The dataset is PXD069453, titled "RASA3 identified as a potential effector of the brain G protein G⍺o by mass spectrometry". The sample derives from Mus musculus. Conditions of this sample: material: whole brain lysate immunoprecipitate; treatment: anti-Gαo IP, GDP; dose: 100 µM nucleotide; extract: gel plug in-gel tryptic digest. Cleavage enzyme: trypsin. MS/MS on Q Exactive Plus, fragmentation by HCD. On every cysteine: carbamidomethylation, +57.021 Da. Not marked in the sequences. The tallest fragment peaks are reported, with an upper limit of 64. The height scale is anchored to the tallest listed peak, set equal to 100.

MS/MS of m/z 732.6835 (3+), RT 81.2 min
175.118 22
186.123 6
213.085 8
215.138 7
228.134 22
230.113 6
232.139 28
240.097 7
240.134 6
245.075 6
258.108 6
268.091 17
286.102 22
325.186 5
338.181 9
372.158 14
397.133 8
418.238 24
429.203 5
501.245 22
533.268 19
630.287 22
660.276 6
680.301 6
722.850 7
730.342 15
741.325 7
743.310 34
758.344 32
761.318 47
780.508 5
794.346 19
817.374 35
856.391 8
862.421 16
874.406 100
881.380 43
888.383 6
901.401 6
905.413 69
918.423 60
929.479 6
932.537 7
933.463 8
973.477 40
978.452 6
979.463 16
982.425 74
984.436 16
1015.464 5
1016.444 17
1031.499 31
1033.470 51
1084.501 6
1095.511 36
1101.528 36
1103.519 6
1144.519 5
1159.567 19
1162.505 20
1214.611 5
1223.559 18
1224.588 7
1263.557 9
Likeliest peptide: KACNDATLVQITSNM[Oxidation]DSVGR (secure)
PTMs: oxidation on M15
Error: -1.1 ppm
Intensity explained: 59%
Source protein: Guanine nucleotide-binding protein subunit beta-4 (Gnb4, P29387)
Protein positions: 23-42
Order not fixed by the main ion series: K1-A6, S17-V18
Fragment matches:
y1 +R: 175.118
y2 +G: 232.139
y4 +SV: 418.238
y5 +D: 533.268
y6 +M[Oxidation]: 680.301
y7 +N: 794.346
y8 +S: 881.380
y9 +T: 982.425
y10 +I: 1095.511
y11 +Q: 1223.559
b6: 660.276
b7 +T: 761.318
b8 +L: 874.406
b9 +V: 973.477
b10 +Q: 1101.528
b11 +I: 1214.611
y7-CH4SO: 730.342
y8-CH4SO: 817.374
y9-CH4SO: 918.423
y11-CH4SO: 1159.567
b7-H2O: 743.310
b7-H2O++: 372.158
b8-H2O: 856.391
b10-NH3: 1084.501
TL internal: 215.138
VQ internal: 228.134